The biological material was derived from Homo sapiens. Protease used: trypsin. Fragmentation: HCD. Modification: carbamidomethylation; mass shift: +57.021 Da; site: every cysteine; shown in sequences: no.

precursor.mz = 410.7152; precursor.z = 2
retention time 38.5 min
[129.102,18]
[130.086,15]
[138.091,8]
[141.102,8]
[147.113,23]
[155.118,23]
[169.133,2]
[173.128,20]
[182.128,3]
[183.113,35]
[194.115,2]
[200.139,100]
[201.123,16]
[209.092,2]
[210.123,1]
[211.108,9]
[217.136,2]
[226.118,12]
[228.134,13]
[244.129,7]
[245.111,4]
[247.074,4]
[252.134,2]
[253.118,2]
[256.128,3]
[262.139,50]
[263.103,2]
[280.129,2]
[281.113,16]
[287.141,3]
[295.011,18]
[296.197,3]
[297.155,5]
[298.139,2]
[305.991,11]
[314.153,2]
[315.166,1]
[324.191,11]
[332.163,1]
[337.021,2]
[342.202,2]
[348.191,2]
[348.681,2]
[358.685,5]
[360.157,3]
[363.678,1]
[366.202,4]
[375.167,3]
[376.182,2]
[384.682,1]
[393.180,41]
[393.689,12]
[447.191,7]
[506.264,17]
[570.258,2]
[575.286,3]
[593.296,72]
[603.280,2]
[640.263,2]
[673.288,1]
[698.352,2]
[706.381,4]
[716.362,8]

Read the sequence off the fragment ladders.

The precursor m/z of 410.7152 at charge 2+ translates to a neutral mass of 819.416 Da.

The y series is read from the C-terminus and starts from water plus a proton (19.018):
y1 147.113: +128.095 = K
y2 262.139: +115.026 = D
y3 393.180: +131.041 = M
y4 506.264: +113.084 = L/I
y5 593.296: +87.032 = S
y6 706.381: +113.085 = L/I
Subtract the last y ion from the whole peptide (MH+): 114.04 = N

Series: b; read from: N-terminus; start: a proton (1.007):
b2 228.134: +227.127 = a mass that would fit A + R, or L/I + N, or Q + V
b3 315.166: +87.032 = S

The peptide NLSLMDK is the match, with a theoretical mass of 819.416 Da. The steps do not tell L from I, so the letters chosen there are not shown by the ladders.

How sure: 99%
Assigned peaks:
m/z 200.139: a2
m/z 593.296: y5
m/z 262.139: y2
m/z 393.180: y3
m/z 183.113: int LS-18
m/z 147.113: y1
m/z 173.128: int LS-28
m/z 129.102: y1-18
m/z 506.264: y4
m/z 201.123: int LS
m/z 130.086: y1-17
m/z 228.134: b2
m/z 211.108: b2-17
m/z 244.129: y2-18
m/z 447.191: int SLMD
m/z 297.155: y5(2+)
m/z 247.074: int MD
m/z 706.381: y6
m/z 245.111: y2-17
m/z 575.286: y5-18
m/z 375.167: y3-18
m/z 360.157: int LMD
m/z 298.139: b3-17
m/z 314.153: int SLM-18
m/z 332.163: int SLM
m/z 315.166: b3
m/z 210.123: b2-18